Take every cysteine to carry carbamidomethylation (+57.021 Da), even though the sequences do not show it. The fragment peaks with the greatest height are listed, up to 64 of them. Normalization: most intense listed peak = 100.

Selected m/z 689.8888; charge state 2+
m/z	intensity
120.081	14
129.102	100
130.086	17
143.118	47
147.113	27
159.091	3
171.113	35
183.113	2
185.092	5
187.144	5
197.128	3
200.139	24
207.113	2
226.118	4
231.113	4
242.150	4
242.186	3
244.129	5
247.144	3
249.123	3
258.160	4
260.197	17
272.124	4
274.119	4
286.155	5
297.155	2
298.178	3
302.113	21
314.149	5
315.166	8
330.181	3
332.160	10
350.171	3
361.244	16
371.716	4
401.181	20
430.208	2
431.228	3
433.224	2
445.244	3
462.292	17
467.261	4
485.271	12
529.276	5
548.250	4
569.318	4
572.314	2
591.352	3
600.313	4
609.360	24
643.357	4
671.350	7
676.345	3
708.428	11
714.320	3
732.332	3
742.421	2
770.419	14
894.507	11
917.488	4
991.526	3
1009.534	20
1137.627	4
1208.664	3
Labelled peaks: 147.113 [y1]; 260.197 [y2]; 361.244 [y3]; 462.292 [y4]; 609.360 [y5]; 708.428 [y6]; 894.507 [y7]; 1009.534 [y8]; 1137.627 [y9]; 569.318 [y9++]; 1208.664 [y10]; 171.113 [b2]; 242.150 [b3]; 485.271 [b5]; 671.350 [b6]; 770.419 [b7]; 917.488 [b8]; 129.102 [y1-H2O]; 130.086 [y1-NH3]; 242.186 [y2-H2O]; 591.352 [y5-H2O]; 991.526 [y8-H2O]; 467.261 [b5-H2O]; 143.118 [a2]; 643.357 [a6]; 742.421 [a7]; 200.139 [internal-AK]; 231.113 [internal-FT-H2O]; 244.129 [internal-KD]; 247.144 [internal-VF]; 249.123 [internal-FT]; 258.160 [internal-WV-CO]; 274.119 [internal-DW-CO]; 286.155 [internal-WV]; 302.113 [internal-DW]; 315.166 [internal-AKD]; 332.160 [internal-FTT-H2O]; 350.171 [internal-FTT]; 401.181 [internal-DWV]; 430.208 [internal-KDW]; 433.224 [internal-WVF]; 529.276 [internal-KDWV]; 548.250 [internal-DWVF]; 120.081 [immonium F]; 159.091 [immonium W]
Suggested sequence: GLAKDWVFTTLK (high)
Mods: none
Chemical formula: C66H103N15O17
Mass error: -1.9 ppm
Matched intensity: 90%
Bond coverage: 10 of 11
Order not fixed by the main ion series: G1-L2

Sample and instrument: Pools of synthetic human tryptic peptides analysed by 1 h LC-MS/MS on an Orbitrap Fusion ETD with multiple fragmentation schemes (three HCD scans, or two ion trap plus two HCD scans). Sample details: run type: standard. The technique used to fragment the peptides was HCD. No biological sample was used; the peptides were synthesised.